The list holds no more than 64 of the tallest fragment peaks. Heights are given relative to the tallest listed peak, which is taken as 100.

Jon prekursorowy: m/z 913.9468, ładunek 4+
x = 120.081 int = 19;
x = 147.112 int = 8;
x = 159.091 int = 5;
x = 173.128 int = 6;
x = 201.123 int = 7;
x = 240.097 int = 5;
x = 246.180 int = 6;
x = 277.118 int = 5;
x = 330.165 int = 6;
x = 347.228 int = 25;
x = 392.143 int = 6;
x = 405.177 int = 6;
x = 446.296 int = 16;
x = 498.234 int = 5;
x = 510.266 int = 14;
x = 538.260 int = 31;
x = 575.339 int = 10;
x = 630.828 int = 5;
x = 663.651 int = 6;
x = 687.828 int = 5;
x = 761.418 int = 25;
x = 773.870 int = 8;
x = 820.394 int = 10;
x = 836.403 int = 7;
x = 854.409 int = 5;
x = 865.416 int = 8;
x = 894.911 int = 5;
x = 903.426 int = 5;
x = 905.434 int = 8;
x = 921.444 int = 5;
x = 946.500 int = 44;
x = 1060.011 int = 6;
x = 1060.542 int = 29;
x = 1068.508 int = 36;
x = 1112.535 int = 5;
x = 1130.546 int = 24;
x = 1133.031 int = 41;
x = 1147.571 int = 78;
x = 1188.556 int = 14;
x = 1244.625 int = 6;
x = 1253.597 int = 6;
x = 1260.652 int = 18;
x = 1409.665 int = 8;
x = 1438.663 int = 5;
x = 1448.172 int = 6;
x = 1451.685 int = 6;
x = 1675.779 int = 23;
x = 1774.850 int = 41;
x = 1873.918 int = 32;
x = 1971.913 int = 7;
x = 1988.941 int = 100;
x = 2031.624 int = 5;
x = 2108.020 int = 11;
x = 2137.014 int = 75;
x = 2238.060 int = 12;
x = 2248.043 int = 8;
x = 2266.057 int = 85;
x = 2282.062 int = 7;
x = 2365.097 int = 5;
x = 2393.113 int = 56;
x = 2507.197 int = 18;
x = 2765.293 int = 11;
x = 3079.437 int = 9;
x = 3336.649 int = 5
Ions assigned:
  120.081 immonium F
  147.112 y1
  159.091 immonium W
  173.128 a2
  201.123 b2
  246.180 y2
  277.118 int FE
  330.165 b3
  347.228 y3
  392.143 int DFE
  405.177 int FEQ
  446.296 y4
  510.266 a5
  538.260 b5
  575.339 y5
  630.828 y11^2+
  663.651 b18^3+
  761.418 y6
  773.870 b14^2+
  820.394 b8
  903.426 b9-H2O
  921.444 b9
  946.500 y8
  1060.542 y9
  1068.508 b19^2+
  1130.546 b11-H2O
  1133.031 b20^2+
  1147.571 y10
  1253.597 b22^2+
  1260.652 y11
  1409.665 b13
  1675.779 b15
  1774.850 b16
  1873.918 b17
  1971.913 b18-NH3
  1988.941 b18
  2248.043 b20-NH3
  2393.113 b21
Candidate sequences:
1) SIEAHPNATVQFNHEVVDFEQLSNGQWEVTVK (secure)
Monoisotopic mass: 3651.7594 Da; Matched intensity: 70%; Bonds covered: 23 of 31; Taxon: Staphylococcus aureus

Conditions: The sample material stems from Staphylococcus aureus. Experimental condition: extract: insoluble protein fraction, trypsin digest. The protease here was trypsin. Analysis was carried out on Q Exactive.